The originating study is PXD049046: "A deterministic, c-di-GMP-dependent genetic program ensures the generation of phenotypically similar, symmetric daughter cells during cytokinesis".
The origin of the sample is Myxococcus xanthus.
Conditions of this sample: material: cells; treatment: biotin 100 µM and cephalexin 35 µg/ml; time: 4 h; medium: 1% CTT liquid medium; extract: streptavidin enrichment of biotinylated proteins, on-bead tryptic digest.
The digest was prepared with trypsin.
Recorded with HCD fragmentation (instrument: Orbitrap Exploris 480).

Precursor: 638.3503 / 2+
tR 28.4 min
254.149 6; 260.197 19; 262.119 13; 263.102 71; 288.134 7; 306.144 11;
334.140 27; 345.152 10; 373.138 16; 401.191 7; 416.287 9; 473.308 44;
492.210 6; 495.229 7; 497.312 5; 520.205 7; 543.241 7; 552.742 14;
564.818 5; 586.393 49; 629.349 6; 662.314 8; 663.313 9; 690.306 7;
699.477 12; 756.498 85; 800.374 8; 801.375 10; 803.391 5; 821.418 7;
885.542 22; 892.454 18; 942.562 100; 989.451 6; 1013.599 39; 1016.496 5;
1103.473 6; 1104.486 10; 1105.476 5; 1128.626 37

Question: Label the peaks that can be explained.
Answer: 260.20 y2 +LK | 416.29 y4 +GV | 473.31 y5 +G | 586.39 y6 +I | 699.48 y7 +I | 756.50 y8 +G | 885.54 y9 +E | 942.56 y10 +G | 1013.60 y11 +A | 1128.63 y12 +N(+0.98) | 564.82 y12^2+ | 263.10 b2 +FN(+0.98) | 334.14 b3 +A | 520.21 b5 +GE | 690.31 b7 +GI | 803.39 b8 +I | 1016.50 b11 +GGV | 306.14 a3 | 492.21 a5 | 662.31 a7 | 629.35 precursor-18^2+ | 373.14 internal N(+0.98)AGE

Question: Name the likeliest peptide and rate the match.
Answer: FN(+0.98)AGEGIIGGVLK 0.99